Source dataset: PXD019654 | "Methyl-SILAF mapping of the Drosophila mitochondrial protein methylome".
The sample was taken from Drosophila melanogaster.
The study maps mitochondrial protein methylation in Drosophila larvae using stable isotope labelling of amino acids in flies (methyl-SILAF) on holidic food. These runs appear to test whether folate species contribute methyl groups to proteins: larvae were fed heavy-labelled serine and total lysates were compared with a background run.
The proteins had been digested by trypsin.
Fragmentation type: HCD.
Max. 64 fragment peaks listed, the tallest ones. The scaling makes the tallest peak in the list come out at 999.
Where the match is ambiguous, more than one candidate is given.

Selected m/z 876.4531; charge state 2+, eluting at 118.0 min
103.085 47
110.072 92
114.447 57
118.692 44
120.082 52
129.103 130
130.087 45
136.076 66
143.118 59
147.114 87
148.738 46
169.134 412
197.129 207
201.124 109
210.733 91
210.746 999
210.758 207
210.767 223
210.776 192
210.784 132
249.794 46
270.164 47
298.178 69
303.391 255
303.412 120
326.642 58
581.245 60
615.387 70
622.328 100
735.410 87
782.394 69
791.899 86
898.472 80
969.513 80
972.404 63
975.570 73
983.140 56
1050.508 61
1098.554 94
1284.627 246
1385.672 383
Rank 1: GLPVTGEEAYISGMVTK [0.99]
Elemental formula: C77H126N18O26S | Calculated mass: 1750.8811 Da | Error: +6.0 ppm | Bond coverage: 8 of 16 | From protein: Enoyl-CoA hydratase domain-containing protein 3, mitochondrial (Dmel\CG6984, Q7K1C3) | Organism: Drosophila melanogaster | Order not shown by the fragments: G1-V4, G6-E7, S12-T16
Peaks accounted for: {"y1+": 147.114, "y6+": 622.328, "y7+": 735.410, "y8+": 898.472, "y9+": 969.513, "y10+": 1098.554, "y12+": 1284.627, "y13+": 1385.672, "y1-H2O+": 129.103, "y1-NH3+": 130.087, "y15-H2O++": 782.394, "a2+": 143.118, "int(PVT)": 298.178, "imm. Y": 136.076}